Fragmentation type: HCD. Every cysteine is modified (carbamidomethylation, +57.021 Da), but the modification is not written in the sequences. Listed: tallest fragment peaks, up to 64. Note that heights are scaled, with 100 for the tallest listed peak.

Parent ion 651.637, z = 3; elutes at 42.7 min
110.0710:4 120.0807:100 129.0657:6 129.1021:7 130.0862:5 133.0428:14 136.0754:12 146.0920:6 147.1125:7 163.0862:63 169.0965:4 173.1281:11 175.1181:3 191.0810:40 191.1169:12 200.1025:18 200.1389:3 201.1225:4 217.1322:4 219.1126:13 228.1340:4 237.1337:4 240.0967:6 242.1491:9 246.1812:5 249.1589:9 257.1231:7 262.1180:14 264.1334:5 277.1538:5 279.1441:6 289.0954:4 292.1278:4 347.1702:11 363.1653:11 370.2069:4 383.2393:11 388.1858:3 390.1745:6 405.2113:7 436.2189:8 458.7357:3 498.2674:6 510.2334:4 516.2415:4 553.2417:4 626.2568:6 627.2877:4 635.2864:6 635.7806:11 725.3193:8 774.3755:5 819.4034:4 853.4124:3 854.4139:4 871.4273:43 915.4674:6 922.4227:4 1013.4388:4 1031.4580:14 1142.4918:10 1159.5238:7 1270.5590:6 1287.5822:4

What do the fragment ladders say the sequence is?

The precursor appears at m/z 651.637 with charge 3+; its neutral mass is 1951.889 Da.

From the C-terminus, the y series, with water plus one proton (19.018) as its origin:
y1 147.1125: +128.0947 = K
y2 246.1812: +99.0687 = V
y3 383.2393: +137.0581 = H
y4 498.2674: +115.0281 = D
y6 774.3755: +276.1081 = possibly E + F
y7 871.4273: +97.0518 = P
y8 1031.4580: +160.0307 = C(+57.02)
y9 1159.5238: +128.0658 = Q
y10 1287.5822: +128.0584 = Q
Whole peptide (MH+) minus the last y ion: 665.31 = an unresolved gap

b series | from N-terminus | start H+ (1.007):
b1 191.0810: +190.0737 = F with the terminal +43.01
b2 262.1180: +71.0370 = A
b3 390.1745: +128.0565 = Q
b4 553.2417: +163.0672 = Y

The complement of y 1287.5822 lies 113.08 from b 553.2417: L/I

Together the steps give [Carbamyl]-FAQYLQQCP{276.1081}DHVK, with each open stretch written as its mass. Each L may be isoleucine.

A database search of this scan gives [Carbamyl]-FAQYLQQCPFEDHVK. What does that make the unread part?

276.1081: FE, 276.111 by calculation
The peptide's calculated mass is 1951.889 Da.

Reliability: 0.99
Assigned peaks: 110.0710 = immonium H, 120.0807 = immonium F, 129.1021 = y1-H2O, 130.0862 = y1-NH3, 133.0428 = immonium C(cam), 136.0754 = immonium Y, 147.1125 = y1, 163.0862 = a1, 191.0810 = b1, 200.1025 = internal AQ, 237.1337 = internal HV, 242.1491 = internal LQ, 246.1812 = y2, 249.1589 = internal YL-CO, 257.1231 = internal QQ, 262.1180 = b2, 264.1334 = internal QY-CO, 277.1538 = internal YL, 289.0954 = internal QC, 292.1278 = internal QY, 363.1653 = internal AQY, 370.2069 = internal LQQ, 383.2393 = y3, 390.1745 = b3, 405.2113 = internal QYL, 436.2189 = y7++, 498.2674 = y4, 553.2417 = b4, 626.2568 = internal PFEDH, 635.2864 = y10-H2O++, 635.7806 = y10-NH3++, 725.3193 = internal PFEDHV, 774.3755 = y6, 853.4124 = y7-H2O, 854.4139 = y7-NH3, 871.4273 = y7, 1013.4388 = y8-H2O, 1031.4580 = y8, 1142.4918 = y9-NH3, 1159.5238 = y9, 1270.5590 = y10-NH3, 1287.5822 = y10